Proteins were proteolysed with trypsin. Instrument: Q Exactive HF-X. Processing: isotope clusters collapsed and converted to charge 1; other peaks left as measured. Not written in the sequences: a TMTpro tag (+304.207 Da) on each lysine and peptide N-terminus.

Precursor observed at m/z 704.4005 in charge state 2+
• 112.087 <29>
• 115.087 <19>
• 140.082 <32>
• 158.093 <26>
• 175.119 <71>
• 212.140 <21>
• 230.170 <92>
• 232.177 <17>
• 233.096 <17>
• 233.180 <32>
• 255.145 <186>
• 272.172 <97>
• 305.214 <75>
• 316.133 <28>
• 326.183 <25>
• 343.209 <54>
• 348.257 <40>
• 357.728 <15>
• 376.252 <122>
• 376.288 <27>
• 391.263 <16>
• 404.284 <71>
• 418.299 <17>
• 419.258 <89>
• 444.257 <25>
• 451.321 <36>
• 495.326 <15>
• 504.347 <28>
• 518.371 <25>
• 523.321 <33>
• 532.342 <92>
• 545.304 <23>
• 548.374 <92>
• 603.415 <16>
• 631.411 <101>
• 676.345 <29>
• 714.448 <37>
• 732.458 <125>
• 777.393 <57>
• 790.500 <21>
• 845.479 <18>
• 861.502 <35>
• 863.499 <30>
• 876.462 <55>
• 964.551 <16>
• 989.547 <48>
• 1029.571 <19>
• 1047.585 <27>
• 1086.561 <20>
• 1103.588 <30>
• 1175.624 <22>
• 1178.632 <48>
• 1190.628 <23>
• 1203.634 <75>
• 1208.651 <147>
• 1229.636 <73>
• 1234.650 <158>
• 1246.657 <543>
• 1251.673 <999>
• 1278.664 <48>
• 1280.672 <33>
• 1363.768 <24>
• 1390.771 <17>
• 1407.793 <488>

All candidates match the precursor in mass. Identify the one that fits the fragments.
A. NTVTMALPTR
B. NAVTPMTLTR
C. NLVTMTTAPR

Answer: C
Looking at matched b and y ions, we get 3 for A, 3 for B and 15 for C.

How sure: almost certain
Fragment annotation: 1407.793 = p, 255.145 = y_2-NH3, 732.458 = b_4, 631.411 = b_3, 272.172 = y_2, 532.342 = b_2, 419.258 = b_1, 305.214 = tag ion, 175.119 = y_1, 777.393 = y_7, 876.462 = y_8, 343.209 = y_3, 989.547 = y_9, 714.448 = b_4-H2O, 863.499 = b_5, 112.087 = Imm-R-NH3, 676.345 = y_6, 504.347 = a_2, 1047.585 = b_7-H2O, 158.093 = y_1-NH3, 444.257 = y_4, 326.183 = y_3-NH3, 545.304 = y_5, 603.415 = a_3, 391.263 = a_1, 964.551 = b_6